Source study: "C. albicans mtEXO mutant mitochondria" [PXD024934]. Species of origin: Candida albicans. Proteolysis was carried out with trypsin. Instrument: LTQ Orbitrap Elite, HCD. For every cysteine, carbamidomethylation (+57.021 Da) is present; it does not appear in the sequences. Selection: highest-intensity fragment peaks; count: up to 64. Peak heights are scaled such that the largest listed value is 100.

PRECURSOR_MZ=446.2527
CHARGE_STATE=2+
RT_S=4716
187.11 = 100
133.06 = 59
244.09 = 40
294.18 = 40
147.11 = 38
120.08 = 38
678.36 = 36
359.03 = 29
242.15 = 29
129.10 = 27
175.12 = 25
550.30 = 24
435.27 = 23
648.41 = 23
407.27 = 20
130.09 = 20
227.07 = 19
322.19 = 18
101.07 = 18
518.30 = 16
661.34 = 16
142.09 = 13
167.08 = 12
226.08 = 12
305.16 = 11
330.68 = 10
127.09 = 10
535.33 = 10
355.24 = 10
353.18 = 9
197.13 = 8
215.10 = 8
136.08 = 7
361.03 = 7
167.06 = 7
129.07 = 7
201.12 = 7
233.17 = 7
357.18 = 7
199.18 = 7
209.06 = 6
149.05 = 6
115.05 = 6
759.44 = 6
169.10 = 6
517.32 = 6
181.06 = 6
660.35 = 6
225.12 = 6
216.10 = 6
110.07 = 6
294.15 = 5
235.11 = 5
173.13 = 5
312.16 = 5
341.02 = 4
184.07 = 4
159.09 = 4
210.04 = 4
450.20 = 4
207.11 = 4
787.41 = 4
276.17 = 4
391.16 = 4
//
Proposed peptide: DQLQLFK (firm)
Mods: none | Calculated monoisotopic mass: 890.4862 Da | Precursor error: +5.2 ppm | Matched intensity: 38% | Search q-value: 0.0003 | Order not shown by the fragments: D1-Q2
Labelled peaks:
y1: 147.11
y2: 294.18
y3: 407.27
y4: 535.33
y5: 648.41
b2: 244.09
b3: 357.18
y1-H2O: 129.10
y1-NH3: 130.09
y2-H2O: 276.17
y4-H2O: 517.32
y4-NH3: 518.30
y6-NH3: 759.44
b2-H2O: 226.08
b2-NH3: 227.07
a2: 216.10
LQL internal: 355.24
Q immonium: 101.07
F immonium: 120.08